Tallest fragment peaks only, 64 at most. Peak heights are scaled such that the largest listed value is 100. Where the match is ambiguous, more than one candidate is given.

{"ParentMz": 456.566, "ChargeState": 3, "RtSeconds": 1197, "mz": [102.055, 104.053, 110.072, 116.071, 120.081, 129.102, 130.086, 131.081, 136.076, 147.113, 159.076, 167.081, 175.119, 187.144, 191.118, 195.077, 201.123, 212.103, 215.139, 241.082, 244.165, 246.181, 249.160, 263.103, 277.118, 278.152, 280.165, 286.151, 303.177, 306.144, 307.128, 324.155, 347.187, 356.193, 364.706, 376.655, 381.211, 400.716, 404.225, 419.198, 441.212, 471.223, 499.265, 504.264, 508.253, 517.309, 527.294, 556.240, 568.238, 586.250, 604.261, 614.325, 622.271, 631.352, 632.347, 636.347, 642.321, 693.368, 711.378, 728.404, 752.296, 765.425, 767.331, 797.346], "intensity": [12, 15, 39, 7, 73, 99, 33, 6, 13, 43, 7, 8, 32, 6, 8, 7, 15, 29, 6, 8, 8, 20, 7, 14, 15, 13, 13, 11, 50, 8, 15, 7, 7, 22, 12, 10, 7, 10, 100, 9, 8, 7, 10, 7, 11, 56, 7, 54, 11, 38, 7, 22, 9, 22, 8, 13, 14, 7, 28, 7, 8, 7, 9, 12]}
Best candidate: SK[+162.0528]FDPNLTQR (good, 90%)
Chemical formula: C58H94N16O22
Theoretical neutral mass: 1366.6729 Da
Explained intensity: 37%
Bond coverage: 6 of 9
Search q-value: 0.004
Neutral mass: 1366.676 Da
Matched peaks:
404.225	y3+
120.081	imm(F)
517.309	y4+
303.177	y2+
175.119	y1+
711.378	y6-NH3+
631.352	y5+
356.193	y6-NH3++
614.325	y5-NH3+
364.706	y6++
286.151	y2-NH3+
622.271	b4-H2O+
728.404	y6+

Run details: Enzymatic digestion was performed using trypsin. The measurements were made on Q Exactive HF-X.